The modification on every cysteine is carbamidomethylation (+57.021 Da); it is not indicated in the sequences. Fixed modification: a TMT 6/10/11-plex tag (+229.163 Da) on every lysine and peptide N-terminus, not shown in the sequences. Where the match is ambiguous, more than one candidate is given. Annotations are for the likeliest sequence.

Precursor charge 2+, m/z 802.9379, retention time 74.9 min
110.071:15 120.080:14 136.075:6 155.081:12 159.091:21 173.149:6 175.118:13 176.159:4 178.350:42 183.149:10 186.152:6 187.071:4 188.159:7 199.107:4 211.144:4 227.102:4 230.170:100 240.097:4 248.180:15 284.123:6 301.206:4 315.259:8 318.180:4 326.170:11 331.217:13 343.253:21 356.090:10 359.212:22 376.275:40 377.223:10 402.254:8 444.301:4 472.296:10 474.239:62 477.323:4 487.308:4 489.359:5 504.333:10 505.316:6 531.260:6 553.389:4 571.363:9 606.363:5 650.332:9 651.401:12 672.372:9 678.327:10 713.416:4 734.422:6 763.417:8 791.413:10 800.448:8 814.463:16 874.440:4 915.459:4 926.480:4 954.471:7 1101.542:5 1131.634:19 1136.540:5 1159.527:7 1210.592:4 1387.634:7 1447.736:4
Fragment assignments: 120.080 imm F; 136.075 imm Y; 230.170 cleaved tag; 318.180 GFI internal; 331.217 a1; 359.212 b1; 376.275 y1; 474.239 b2; 487.308 y2-17; 504.333 y2; 531.260 b3; 650.332 a4; 651.401 y3; 678.327 b4; 763.417 a5; 791.413 b5; 814.463 y4; 926.480 a6; 954.471 b6; 1101.542 b7; 1131.634 y7
Candidates:
1. EN[Deamidated]GFIYFQK (99%)
Calculated mass: 1603.8652 Da | Precursor mass error: -2.5 ppm | Bond coverage: 8 of 8 | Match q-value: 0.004 | Precursor neutral mass: 1603.861 Da | Order not fixed by the main ion series: none

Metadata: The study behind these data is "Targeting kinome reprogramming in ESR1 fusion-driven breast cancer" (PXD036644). The study's record names Homo sapiens and Mus musculus. Sample details: material: patient-derived xenograft tumor; clinical group: ER-positive breast cancer; fraction: 05. Protease used: trypsin. Recorded with HCD fragmentation (instrument: LTQ Orbitrap).